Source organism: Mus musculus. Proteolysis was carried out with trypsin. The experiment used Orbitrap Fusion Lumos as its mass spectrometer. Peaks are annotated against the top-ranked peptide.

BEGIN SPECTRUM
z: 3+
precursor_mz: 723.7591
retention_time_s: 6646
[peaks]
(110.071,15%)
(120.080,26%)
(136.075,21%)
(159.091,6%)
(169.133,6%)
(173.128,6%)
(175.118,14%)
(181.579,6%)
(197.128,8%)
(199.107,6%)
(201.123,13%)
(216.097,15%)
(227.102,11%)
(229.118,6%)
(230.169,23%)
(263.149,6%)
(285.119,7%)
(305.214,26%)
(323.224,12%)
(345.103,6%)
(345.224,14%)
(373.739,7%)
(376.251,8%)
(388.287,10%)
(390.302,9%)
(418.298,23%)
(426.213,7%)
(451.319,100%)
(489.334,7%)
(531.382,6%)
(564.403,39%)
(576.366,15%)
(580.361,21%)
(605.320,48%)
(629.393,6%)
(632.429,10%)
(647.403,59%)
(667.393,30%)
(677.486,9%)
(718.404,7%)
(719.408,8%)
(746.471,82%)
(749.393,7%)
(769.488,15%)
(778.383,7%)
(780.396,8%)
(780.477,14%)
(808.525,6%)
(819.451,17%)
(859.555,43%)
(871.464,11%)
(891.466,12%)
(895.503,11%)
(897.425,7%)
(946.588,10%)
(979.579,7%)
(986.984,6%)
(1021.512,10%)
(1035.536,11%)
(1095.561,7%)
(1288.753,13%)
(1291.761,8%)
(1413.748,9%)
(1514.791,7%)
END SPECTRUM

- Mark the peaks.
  [(451.319, "y1 +K[+304.2071]"), (580.361, "y2 +E"), (667.393, "y3 +S"), (780.477, "y4 +L"), (895.503, "y5 +D"), (418.298, "b1 +[+304.2071]-L"), (489.334, "b2 +A"), (576.366, "b3 +S"), (647.403, "b4 +A"), (746.471, "b5 +V"), (859.555, "b6 +L"), (946.588, "b7 +S"), (629.393, "b4-H2O"), (390.302, "a1"), (173.128, "internal LS-CO"), (201.123, "internal LS"), (216.097, "internal SQ"), (229.118, "internal LD"), (305.214, "intact tag")]

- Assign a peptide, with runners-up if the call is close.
  - [+304.2071]-LASAVLSQSLDLSEK[+304.2071] [99%]

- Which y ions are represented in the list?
  y1, y2, y3, y4 and y5.